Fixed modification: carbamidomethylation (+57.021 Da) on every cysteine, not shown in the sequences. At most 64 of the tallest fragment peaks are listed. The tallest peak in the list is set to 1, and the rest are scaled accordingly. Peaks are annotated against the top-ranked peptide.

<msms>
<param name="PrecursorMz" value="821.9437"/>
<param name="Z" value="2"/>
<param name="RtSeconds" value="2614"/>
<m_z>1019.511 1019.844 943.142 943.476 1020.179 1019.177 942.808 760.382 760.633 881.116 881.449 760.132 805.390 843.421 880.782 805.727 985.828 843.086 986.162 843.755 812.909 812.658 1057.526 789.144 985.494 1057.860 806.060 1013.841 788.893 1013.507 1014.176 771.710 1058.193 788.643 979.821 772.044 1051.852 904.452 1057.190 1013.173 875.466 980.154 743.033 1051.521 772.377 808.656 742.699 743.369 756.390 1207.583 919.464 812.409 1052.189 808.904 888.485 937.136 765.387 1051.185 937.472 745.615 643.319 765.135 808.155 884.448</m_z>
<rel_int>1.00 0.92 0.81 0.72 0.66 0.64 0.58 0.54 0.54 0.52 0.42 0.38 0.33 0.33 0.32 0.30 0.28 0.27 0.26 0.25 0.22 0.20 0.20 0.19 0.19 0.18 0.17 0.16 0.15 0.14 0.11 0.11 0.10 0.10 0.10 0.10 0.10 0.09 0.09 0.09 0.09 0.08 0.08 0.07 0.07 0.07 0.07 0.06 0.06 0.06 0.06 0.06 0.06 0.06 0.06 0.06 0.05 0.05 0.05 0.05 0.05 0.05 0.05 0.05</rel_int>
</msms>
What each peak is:
- 875.47: y8
Candidate peptides: {"ETIDPVIGLSPFQAR": "60%"}

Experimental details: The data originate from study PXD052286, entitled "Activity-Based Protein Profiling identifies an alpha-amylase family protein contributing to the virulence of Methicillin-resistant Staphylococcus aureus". In terms of species, the sample is from Staphylococcus aureus. Sample conditions: strain: USA300 JE2; material: cells; medium: tryptic soy agar with 100 mM MgCl2; time: 24 h growth; extract: streptavidin enrichment of probe-labelled proteins. The proteins had been digested by trypsin. Run on LTQ Orbitrap, fragmented with CID.